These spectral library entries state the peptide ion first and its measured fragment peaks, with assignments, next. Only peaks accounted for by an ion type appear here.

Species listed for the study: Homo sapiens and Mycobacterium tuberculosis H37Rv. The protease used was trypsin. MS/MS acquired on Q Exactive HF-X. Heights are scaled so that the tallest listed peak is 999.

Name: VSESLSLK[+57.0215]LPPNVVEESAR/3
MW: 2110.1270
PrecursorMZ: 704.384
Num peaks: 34
102.06 93 E immonium
159.11 166 a2
169.10 154 b2-H2O
173.13 52 internal SL-CO
175.12 211 y1
187.11 177 b2
189.09 74 internal SE-CO
199.07 70 internal SE-H2O
201.12 98 internal SL
212.10 53 internal PN
217.08 185 internal SE
286.10 72 internal SES-H2O
298.14 87 b3-H2O
304.11 69 internal SES
309.15 74 internal PPN
333.19 53 y3
408.23 58 internal PPNV
417.20 44 internal SESL
462.23 114 y4
499.32 88 internal LSLK[+57.0215]
500.76 67 y9^2
549.28 590 y10^2
591.27 281 y5
595.85 41 b11-H2O^2
690.34 327 y6
698.38 56 y12^2
789.41 106 y7
903.45 119 y8
1000.51 321 y9
1014.58 119 b9
1080.54 52 y10-NH3
1097.56 999 y10
1210.64 186 y11
1395.77 40 y12
Estimated probability: 90%

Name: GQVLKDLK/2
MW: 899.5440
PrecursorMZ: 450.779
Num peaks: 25
101.07 40 Q immonium
129.10 999 y1-H2O
130.09 285 y1-NH3
147.11 608 y1
158.09 105 a2
169.06 359 b2-NH3
186.09 780 b2
242.19 176 y2-H2O
244.13 54 internal KD
260.20 627 y2
285.15 277 b3
357.21 164 y3-H2O
358.24 40 y6^2
375.22 150 y3
398.24 56 b4
413.26 49 y7-H2O^2
413.76 61 y7-NH3^2
456.28 117 internal VLKD
470.30 41 internal LKDL
503.32 133 y4
616.40 349 y5
623.35 44 b6-H2O
624.34 43 b6-NH3
641.36 299 b6
715.47 419 y6
Estimated probability: 90%